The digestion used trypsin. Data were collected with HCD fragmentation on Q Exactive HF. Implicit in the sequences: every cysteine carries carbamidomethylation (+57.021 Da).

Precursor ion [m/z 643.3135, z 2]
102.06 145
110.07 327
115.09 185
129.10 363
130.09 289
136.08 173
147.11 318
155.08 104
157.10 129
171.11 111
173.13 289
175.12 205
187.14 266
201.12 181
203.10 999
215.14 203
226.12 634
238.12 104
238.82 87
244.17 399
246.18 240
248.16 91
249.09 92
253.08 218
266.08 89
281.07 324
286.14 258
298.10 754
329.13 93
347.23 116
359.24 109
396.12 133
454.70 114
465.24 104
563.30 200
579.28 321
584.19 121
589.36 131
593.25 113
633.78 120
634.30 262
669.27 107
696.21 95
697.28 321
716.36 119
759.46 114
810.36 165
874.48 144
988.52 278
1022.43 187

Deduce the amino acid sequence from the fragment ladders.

From precursor m/z 643.3135 and charge 2+, the neutral mass comes to 1284.612 Da.

The y ions, taken from the C-terminus, build up from water plus a proton (19.018):
y1 147.11: +128.09 = K
y2 246.18: +99.07 = V
y3 347.23: +101.05 = T
y5 589.36: +242.13 = possibly E + L/I, or K + N
y7 759.46: +170.10 = possibly A + V, or G + L/I
y8 874.48: +115.02 = D
y9 988.52: +114.04 = N
Delta (MH+ - last y): 297.10 = possibly C(+57.02) + H

b series, read from the N-terminus, beginning at a proton (1.007):
b2 298.10: +297.09 = possibly C(+57.02) + H
b? 584.19: +286.09 = a gap (residues unknown)
b? 697.28: +113.09 = L/I
b? 810.36: +113.08 = L/I

From b 584.19, y 759.46 and the neutral mass: 57.02 = G
From b 810.36, y 347.23 and the neutral mass: 129.04 = E

The steps fix <gap 297.09>NDGLLETVK, where a mass stands for residues that they leave open. Any L could be I.

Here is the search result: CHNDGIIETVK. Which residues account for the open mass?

Gap 297.09 -> C[+57.0215]H (297.090)
The whole peptide comes to 1284.613 Da, against 1284.612 measured.

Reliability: very high, 99%
Matched peaks:
102.06 E immonium
110.07 H immonium
129.10 y1-H2O
130.09 y1-NH3
147.11 y1
246.18 y2
286.14 int DGI
298.10 b2
347.23 y3
563.30 y10++
584.19 b5
589.36 y5
634.30 precursor-H2O++
669.27 a6
697.28 b6
759.46 y7
810.36 b7
874.48 y8
988.52 y9
1022.43 b9-H2O